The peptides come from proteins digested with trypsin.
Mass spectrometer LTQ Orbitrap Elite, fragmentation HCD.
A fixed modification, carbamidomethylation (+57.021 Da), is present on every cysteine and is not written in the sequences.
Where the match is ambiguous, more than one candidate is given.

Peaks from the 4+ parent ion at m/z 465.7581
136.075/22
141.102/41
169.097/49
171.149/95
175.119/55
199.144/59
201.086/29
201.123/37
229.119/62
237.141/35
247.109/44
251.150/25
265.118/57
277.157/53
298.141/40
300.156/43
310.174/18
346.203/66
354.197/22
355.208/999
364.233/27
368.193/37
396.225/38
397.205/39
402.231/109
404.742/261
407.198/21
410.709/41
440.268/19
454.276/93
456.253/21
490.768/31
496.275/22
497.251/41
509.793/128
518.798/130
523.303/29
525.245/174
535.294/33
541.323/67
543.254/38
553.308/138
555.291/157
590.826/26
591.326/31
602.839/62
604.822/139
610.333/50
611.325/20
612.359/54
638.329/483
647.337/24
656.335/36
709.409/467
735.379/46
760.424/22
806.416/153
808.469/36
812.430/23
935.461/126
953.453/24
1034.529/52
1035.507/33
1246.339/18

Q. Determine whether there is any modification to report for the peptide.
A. No modifications to list.

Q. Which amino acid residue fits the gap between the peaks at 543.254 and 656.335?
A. For a gap of 113.081, the match is leucine or isoleucine (L/I), with residue mass 113.084.

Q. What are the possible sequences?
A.
  EYLHLPAEVVPATHKR - confident

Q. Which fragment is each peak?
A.
355.208  y6++
638.329  b5-H2O
709.409  y6
404.742  y7++
525.245  b4-H2O
806.416  b7-H2O
518.798  y9++
509.793  y9-H2O++
935.461  b8-H2O
402.231  y11+++
171.149  VV-CO internal
454.276  y8++
541.323  y4
346.203  y9+++
602.839  y11++
229.119  EV internal
199.144  VV internal
265.118  a2
175.119  y1
612.359  y5
1034.529  b9-H2O
169.097  PA internal
735.379  b6-H2O
300.156  AEV internal
141.102  PA-CO internal
298.141  PAE internal
397.205  PAEV internal
543.254  b4
396.225  y7-NH3++
201.123  EV-CO internal
368.193  b6-H2O++
656.335  b5
808.469  y7
237.141  y6+++
535.294  PATHK internal
201.086  AE internal
523.303  y14+++
364.233  LHL internal
251.150  LH internal
496.275  PAEVV internal
136.075  imm Y
440.268  y3

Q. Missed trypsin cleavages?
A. 1 skipped, after K15.